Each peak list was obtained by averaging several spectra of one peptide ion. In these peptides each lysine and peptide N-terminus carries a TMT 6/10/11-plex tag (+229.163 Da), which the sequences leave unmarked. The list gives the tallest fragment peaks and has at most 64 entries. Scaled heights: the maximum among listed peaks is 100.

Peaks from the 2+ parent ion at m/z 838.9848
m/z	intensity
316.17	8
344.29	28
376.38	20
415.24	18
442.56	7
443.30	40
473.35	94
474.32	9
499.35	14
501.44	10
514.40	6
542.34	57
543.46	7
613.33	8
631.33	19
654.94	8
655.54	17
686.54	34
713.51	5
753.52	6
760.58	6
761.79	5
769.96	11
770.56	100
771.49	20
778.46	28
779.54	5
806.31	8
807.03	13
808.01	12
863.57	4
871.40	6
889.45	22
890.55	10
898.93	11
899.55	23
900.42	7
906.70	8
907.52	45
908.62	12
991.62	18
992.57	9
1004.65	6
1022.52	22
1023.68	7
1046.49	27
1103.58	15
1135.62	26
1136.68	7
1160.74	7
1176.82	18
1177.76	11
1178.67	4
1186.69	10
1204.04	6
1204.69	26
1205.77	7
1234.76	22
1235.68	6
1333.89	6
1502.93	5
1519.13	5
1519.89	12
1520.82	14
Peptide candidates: {"NVVLDEFGTPK": "99%"}
Modified residues: only the fixed ones
Formula: C71[13C]8H127N15[15N]2O22
Calculated mass: 1675.9551 Da
Share of listed intensity explained: 75%
Order not shown by the fragments: none
Identified fragments:
  316.17 a1
  344.29 b1
  376.38 y1
  415.24 a2
  443.30 b2
  473.35 y2
  474.32 y2 13C
  514.40 a3
  542.34 b3
  543.46 b3 13C
  613.33 y4-H2O
  631.33 y4
  655.54 b4
  753.52 b5-NH3
  760.58 y5-H2O
  770.56 b5
  771.49 b5 13C
  778.46 y5
  779.54 y5 13C
  889.45 y6-H2O
  890.55 y6-H2O 13C
  899.55 b6
  900.42 b6 13C
  907.52 y6
  908.62 y6 13C
  1004.65 y7-H2O
  1022.52 y7
  1023.68 y7 13C
  1046.49 b7
  1103.58 b8
  1135.62 y8
  1136.68 y8 13C
  1186.69 b9-H2O
  1204.69 b9
  1205.77 b9 13C
  1234.76 y9
  1235.68 y9 13C
  1333.89 y10

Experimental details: Sample organism: Zea mays. Fragmentation = CID. Fragments were measured at unit resolution, so match them within 0.5 m/z.